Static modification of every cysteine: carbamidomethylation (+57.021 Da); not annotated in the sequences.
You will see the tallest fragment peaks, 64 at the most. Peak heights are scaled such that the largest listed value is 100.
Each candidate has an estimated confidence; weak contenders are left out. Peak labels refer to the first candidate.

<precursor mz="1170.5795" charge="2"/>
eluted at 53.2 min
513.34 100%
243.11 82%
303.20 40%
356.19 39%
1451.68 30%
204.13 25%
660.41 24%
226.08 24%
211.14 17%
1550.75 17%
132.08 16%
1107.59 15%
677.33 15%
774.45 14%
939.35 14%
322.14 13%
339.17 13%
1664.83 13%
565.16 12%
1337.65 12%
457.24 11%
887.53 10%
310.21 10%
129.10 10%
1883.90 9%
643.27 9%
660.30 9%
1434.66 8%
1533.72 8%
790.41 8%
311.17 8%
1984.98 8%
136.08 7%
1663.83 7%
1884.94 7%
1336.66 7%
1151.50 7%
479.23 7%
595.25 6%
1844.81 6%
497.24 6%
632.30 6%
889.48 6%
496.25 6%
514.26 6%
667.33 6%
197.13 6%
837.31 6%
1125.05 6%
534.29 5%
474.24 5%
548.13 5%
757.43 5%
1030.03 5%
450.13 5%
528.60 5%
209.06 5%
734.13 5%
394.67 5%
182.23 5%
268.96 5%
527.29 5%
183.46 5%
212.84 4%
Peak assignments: y1-H2O at 129.10, immonium Y at 136.08, y2 at 204.13, internal PI at 211.14, b2-NH3 at 226.08, b2 at 243.11, y3 at 303.20, internal PIV at 310.21, internal TGY at 322.14, b3-NH3 at 339.17, b3 at 356.19, internal NDGM[+31.9898] at 450.13, b4 at 457.24, b5-H2O at 496.25, b5-NH3 at 497.24, y5 at 513.34, b5 at 514.26, b6-NH3 at 660.30, y6 at 660.41, b6 at 677.33, y7-NH3 at 757.43, y7 at 774.45, b7 at 790.41, y8 at 887.53, b8 at 889.48, y10 at 1107.59, y12 at 1336.66, y13-NH3 at 1434.66, y13 at 1451.68, y14-NH3 at 1533.72, y14 at 1550.75, y15 at 1663.83, y15 13C at 1664.83, y18 at 1984.98
Candidate peptides: {"NQITGYLVDNDGM[+31.9898]INFPIVGK": "strong"}
Mods: dioxidation on M13; Precursor mass error: -1.0 ppm; Intensity explained: 75%; Bond coverage: 15 of 20; Precursor neutral mass: 2339.144 Da

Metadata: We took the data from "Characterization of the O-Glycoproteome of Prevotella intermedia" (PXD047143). Source organism: Prevotella intermedia ATCC 25611 = DSM 20706. Experimental condition: strain: ATCC 25611. Proteolytic enzyme: trypsin. The data come from Orbitrap Fusion Lumos.